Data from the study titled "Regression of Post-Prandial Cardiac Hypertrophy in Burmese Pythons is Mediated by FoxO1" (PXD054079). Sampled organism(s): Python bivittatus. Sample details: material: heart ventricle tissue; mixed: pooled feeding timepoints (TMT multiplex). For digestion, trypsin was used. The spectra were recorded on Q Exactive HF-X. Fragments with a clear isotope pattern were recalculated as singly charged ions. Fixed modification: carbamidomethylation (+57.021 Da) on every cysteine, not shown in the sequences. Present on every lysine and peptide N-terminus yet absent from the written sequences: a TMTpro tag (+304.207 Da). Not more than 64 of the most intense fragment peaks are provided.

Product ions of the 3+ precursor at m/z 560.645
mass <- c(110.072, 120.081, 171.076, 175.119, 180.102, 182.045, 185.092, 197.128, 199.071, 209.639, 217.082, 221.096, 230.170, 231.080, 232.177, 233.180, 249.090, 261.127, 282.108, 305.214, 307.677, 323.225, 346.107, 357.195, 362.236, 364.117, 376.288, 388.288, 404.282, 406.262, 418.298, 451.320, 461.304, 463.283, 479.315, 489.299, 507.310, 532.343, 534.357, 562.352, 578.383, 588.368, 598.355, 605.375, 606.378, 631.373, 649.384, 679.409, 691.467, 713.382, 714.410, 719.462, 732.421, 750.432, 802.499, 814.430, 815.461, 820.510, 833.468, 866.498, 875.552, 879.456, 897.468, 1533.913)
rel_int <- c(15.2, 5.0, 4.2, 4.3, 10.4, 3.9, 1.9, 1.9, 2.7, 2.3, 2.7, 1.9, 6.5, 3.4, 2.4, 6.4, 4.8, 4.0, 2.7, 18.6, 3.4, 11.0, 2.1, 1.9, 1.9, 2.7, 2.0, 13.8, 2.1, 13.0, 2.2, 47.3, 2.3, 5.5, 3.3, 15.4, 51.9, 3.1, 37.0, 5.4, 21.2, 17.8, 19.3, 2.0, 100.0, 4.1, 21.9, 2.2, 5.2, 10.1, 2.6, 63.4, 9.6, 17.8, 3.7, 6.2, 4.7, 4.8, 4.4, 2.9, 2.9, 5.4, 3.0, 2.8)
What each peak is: 199.071 TD-H2O internal, 217.082 TD internal, 221.096 M[+15.9949]T-CO internal, 231.080 M[+15.9949]T-H2O internal, 249.090 M[+15.9949]T internal, 261.127 LM[+15.9949] internal, 305.214 tag ion, 346.107 M[+15.9949]TD-H2O internal, 357.195 y3++, 364.117 M[+15.9949]TD internal, 406.262 b1+, 451.320 y1+, 479.315 a2+, 489.299 b2-H2O+, 507.310 b2+, 534.357 y2-CH4SO+, 578.383 a3+, 588.368 b3-H2O+, 598.355 y2+, 606.378 b3+, 649.384 y3-CH4SO+, 691.467 a4+, 713.382 y3+, 719.462 b4+, 750.432 y4-CH4SO+, 802.499 b5-CH4SO+, 814.430 y4+, 866.498 b5+, 897.468 y5-CH4SO+
Candidate: TTVLM[+15.9949]TDM[+15.9949]K
How sure: confident
Calculated monoisotopic mass: 1678.9131 Da
Share of listed intensity explained: 75%
Bond coverage: 8 of 8
Protein's organism: Python bivittatus
Order not shown by the fragments: none